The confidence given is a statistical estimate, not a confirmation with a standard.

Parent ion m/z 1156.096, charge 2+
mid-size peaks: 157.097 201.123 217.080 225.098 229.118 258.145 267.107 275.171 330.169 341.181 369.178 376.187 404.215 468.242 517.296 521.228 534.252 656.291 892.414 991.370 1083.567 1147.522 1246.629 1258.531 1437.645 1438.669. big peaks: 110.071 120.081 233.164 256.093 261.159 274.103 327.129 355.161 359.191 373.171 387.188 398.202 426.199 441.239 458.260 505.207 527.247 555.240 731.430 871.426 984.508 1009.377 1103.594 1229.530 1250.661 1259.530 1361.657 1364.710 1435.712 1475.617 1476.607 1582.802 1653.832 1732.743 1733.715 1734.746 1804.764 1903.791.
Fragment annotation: 275.171 is y3+ +GAK | 404.215 is y4+ +E | 517.296 is y5+ +L | 731.430 is y7+ +TI | 1103.594 is y11+ | 1250.661 is y12+ +F | 1364.710 is y13+ +N | 1582.802 is y15+ +FA | 1653.832 is y16+ +A | 258.145 is b3+ +IGS | 387.188 is b4+ +E | 201.123 is y2-NH3+ | 369.178 is b4-H2O+ | 359.191 is a4+ | 120.081 is Imm-F
Proposed sequence: IGSELGTAFANFGSEVTILEGAK, secure
PTMs: none
Chemical formula: C103H163N25O35
Monoisotopic mass: 2310.1743 Da
Explained intensity: 21%
Backbone bonds with an ion: 11 of 22
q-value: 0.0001
Stretches of unproven order: I1-S3, L5-T7, F9-A10, G13-V16, T17-I18, G21-K23

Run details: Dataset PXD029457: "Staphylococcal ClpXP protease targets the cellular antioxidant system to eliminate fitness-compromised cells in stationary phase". The sample comes from Staphylococcus aureus. Digest: trypsin. What were the spectra measured on? Orbitrap Fusion Lumos.